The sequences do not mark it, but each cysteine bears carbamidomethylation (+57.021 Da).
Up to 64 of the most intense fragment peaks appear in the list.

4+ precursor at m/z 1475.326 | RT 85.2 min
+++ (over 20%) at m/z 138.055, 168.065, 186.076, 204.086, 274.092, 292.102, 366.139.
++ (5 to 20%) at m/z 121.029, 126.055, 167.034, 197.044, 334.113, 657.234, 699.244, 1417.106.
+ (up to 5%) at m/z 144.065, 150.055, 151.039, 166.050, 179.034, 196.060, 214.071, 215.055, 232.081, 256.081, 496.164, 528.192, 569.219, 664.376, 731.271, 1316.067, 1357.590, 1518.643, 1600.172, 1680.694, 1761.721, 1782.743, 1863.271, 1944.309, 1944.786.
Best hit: unassigned
Observed mass: 5897.275 Da

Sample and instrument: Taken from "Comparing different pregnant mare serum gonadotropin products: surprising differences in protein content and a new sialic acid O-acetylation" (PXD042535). Source species: Equus caballus. Sample conditions: material: pregnant mare serum gonadotropin product; product: company D. The peptides come from proteins digested with trypsin. The spectra were recorded on Q Exactive.